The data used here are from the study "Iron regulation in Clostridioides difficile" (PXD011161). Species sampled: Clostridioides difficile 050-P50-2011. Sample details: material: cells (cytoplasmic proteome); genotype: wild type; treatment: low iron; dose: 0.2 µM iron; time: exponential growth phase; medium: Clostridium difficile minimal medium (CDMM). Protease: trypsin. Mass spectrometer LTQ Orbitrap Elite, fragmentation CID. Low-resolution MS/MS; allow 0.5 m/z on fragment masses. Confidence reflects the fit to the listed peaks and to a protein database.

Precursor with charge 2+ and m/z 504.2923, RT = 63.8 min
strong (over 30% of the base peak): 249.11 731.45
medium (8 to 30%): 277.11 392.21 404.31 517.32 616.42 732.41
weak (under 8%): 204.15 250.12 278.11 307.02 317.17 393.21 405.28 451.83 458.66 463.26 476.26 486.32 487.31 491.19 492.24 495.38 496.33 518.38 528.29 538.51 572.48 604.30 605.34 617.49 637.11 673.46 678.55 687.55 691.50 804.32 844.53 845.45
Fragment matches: y_2 (204.15), y_3 (317.17), y_4 (404.31), y_5 (517.32), y_6 (616.42), y_7 (731.45), y_8 (844.53), b_2 (277.11), b_3 (392.21), b_4 (491.19), b_5 (604.30), a_2 (249.11), a_4 (463.26), precursor-H2O^2 (495.38), b_3 M+1 (393.21), y_4 M+1 (405.28), b_4 M+1 (492.24), y_5 M+1 (518.38), b_5 M+1 (605.34), y_6 M+1 (617.49), y_7 M+1 (732.41), y_8 M+1 (845.45)
Peptide: YLDVLSLGK
Confidence: 0.99
Molecular formula: C47H78N10O14 | Calculated monoisotopic mass: 1006.5699 Da | Precursor error: +0.1 ppm | Intensity explained: 89% | Bond coverage: 7 of 8 | Residues whose order the peaks leave open: G8-K9